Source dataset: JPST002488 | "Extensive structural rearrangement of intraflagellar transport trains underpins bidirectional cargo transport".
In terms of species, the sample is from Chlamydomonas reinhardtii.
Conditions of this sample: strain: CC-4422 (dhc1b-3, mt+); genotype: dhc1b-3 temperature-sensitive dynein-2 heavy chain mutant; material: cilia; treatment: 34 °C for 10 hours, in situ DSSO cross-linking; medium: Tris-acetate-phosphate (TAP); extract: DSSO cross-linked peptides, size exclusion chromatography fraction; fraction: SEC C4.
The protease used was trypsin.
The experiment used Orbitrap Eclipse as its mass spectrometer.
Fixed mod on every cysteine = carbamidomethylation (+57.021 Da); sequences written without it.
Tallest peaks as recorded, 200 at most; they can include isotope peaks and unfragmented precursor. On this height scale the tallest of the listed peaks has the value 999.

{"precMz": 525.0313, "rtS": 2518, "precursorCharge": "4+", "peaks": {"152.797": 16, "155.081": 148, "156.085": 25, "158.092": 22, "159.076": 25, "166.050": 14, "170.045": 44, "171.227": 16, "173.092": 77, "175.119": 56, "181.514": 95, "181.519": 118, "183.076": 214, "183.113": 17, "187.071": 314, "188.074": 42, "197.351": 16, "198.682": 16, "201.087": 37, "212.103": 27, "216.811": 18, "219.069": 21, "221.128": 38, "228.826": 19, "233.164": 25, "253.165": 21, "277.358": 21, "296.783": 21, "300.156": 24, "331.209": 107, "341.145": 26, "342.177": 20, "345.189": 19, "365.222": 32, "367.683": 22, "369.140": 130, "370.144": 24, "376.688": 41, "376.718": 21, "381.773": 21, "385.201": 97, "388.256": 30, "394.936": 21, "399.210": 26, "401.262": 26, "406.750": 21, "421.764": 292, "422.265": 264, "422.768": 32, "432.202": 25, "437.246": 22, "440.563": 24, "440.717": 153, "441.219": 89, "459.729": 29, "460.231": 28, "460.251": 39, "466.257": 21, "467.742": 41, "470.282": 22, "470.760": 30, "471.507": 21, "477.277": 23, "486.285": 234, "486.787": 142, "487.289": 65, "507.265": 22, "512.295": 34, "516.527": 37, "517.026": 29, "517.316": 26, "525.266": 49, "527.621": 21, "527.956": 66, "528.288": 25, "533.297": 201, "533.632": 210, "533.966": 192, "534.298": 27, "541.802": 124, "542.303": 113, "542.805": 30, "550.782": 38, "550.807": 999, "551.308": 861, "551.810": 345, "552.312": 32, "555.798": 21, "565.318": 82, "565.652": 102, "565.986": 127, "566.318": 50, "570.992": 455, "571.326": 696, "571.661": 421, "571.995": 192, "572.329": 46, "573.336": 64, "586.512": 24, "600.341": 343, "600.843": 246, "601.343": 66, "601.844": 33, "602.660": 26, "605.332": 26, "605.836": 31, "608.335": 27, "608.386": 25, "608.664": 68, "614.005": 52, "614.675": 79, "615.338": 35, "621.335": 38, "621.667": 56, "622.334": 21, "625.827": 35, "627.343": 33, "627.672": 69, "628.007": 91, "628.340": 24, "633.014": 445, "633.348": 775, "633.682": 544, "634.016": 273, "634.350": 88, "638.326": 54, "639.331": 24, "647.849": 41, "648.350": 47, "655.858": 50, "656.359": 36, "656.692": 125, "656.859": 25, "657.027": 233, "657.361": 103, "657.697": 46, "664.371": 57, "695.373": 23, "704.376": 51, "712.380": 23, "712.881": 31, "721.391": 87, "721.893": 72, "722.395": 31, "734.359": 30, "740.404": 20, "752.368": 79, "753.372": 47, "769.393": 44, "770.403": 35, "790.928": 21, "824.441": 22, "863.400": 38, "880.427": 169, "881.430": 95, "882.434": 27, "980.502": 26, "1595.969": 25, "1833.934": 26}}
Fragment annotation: y(1) = 175.119 | y(3) = 331.209 | y(4) = 460.251 | y(5) = 573.336 | y(6)^2 = 365.222 | y(7)^2 = 421.764 | y(8)^2 = 486.285 | y(9)^2 = 550.807 | y(10)^2 = 600.341 | y(11)^2 = 664.371 | y(12)^2 = 721.391 | y(13)^3 = 533.297 | y(14)^3 = 570.992 | y(15)^3 = 614.005 | y(16)^3 = 633.014 | y(17)^3 = 656.692 | b(2) = 201.087 | y(1)-NH3 = 158.092 | y(8)-H2O^2 = 477.277 | y(9)-H2O^2 = 541.802 | y(11)-NH3^2 = 655.858 | y(12)-H2O^2 = 712.380 | y(12)-NH3^2 = 712.881 | y(13)-NH3^2 = 790.928 | b(2)-H2O = 183.076 | b(4)-H2O = 369.140 | b(6)-H2O = 638.326 | b(7)-H2O = 752.368 | b(7)-H2O^2 = 376.688 | b(8)-H2O = 880.427 | b(8)-H2O^2 = 440.717 | a(2) = 173.092 | internal GE-CO = 159.076 | internal GE = 187.071 | internal GEL = 300.156 | internal NQV = 342.177 | internal RNQ = 399.210 | internal LRNQ = 512.295 | internal GE+i = 188.074 | b(4)-H2O+i = 370.144 | y(7)^2+i = 422.265 | y(7)^2+2i = 422.768 | b(8)-H2O^2+i = 441.219 | y(8)^2+i = 486.787 | y(8)^2+2i = 487.289 | y(13)^3+i = 533.632 | y(13)^3+2i = 533.966 | y(13)^3+3i = 534.298 | y(9)-H2O^2+i = 542.303 | y(9)-H2O^2+2i = 542.805 | y(9)^2+i = 551.308 | y(9)^2+2i = 551.810 | y(9)^2+3i = 552.312 | y(14)^3+i = 571.326 | y(14)^3+2i = 571.661 | y(14)^3+3i = 571.995 | y(10)^2+i = 600.843 | y(10)^2+2i = 601.343 | y(10)^2+3i = 601.844 | y(16)^3+i = 633.348 | y(16)^3+2i = 633.682 | y(16)^3+3i = 634.016 | b(6)-H2O+i = 639.331 | y(11)-NH3^2+i = 656.359 | y(11)-NH3^2+2i = 656.859 | y(17)^3+i = 657.027 | y(17)^3+2i = 657.361 | y(17)^3+3i = 657.697 | y(12)^2+i = 721.893 | y(12)^2+2i = 722.395 | b(7)-H2O+i = 753.372 | b(8)-H2O+i = 881.430 | b(8)-H2O+2i = 882.434
Assignment: EAGELRNQVEELRIEVGR
Confidence in the match: 99%
PTMs: none; Elemental formula: C87H149N29O31; Theoretical neutral mass: 2096.0974 Da; Error: -0.6 ppm; Intensity explained: 78%; Bond coverage: 16 of 17; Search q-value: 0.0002; Protein's organism: Chlamydomonas reinhardtii; Neutral mass: 2096.096 Da; Order not shown by the fragments: V16-G17